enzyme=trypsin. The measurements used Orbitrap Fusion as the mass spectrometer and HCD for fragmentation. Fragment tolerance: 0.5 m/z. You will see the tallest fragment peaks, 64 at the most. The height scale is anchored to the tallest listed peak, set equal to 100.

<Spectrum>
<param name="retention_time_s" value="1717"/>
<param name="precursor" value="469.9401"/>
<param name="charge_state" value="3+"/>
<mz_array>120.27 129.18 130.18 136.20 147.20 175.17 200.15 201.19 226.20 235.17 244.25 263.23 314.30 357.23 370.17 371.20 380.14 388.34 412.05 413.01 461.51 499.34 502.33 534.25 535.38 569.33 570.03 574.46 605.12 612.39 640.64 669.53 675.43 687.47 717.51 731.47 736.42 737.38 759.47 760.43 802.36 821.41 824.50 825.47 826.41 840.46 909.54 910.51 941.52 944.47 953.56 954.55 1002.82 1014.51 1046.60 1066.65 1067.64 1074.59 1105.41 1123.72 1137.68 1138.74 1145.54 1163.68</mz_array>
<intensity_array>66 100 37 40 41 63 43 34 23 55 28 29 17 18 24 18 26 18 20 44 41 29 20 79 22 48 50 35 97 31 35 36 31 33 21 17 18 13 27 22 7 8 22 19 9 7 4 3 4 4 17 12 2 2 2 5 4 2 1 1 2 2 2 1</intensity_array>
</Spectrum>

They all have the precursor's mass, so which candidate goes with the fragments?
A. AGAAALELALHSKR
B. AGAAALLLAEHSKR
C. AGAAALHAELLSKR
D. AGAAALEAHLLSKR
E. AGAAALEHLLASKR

Choice E (AGAAALEHLLASKR). Matching the b and y ions to the spectrum gives 13 for A, 12 for B, 11 for C, 13 for D and 16 for E.

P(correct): 99%
Identified fragments:
mz,ion
129.18,b2
605.12,y11^2+
534.25,y9^2+
175.17,y1
569.33,y10^2+
413.01,y7^2+
200.15,b3
461.51,y4
574.46,y5
640.64,y12^2+
687.47,y6
380.14,y10^3+
824.50,y7
412.05,b13^3+
953.56,y8
314.30,a5
954.55,y8 isotope
1066.65,y9
1067.64,y9 isotope
1137.68,y10
1138.74,y10 isotope